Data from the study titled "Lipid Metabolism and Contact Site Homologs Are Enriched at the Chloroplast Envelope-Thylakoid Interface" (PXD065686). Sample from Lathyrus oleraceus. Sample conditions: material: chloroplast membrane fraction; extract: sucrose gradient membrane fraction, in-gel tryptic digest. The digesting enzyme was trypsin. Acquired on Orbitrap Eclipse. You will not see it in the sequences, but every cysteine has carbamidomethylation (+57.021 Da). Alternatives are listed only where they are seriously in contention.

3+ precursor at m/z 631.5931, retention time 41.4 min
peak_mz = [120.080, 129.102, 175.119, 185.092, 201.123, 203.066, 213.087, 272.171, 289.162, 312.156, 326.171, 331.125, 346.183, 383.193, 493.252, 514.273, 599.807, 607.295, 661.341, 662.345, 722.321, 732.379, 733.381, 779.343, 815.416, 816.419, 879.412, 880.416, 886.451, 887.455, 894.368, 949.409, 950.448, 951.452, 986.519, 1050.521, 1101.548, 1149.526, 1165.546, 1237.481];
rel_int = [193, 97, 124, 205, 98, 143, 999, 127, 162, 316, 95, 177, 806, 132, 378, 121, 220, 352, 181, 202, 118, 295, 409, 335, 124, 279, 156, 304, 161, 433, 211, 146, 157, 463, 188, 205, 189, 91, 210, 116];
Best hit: SDQPDIGGGGDDGDNFGGGR (99%)
Modifications: none
Chemical formula: C74H109N25O34
Error: +0.3 ppm
Share of listed intensity explained: 34%
Cleavages seen: 11 of 19
Protein match: Retention in endoplasmic reticulum protein 1 (KIW84_057145, A0A9D5ANF8)
Taxon: Pisum sativum
Observed mass: 1891.757 Da
Stretches of unproven order: S1-D2, P4-I6, G7-D11
Fragment ions:
m/z 346.18: y4
m/z 493.25: y5
m/z 607.30: y6
m/z 779.34: y8
m/z 894.37: y9
m/z 120.08: F immonium
m/z 331.13: b3
m/z 289.16: y3
m/z 203.07: b2
m/z 383.19: int PDIG
m/z 175.12: y1
m/z 722.32: y7
m/z 1237.48: y14
m/z 326.17: int PDI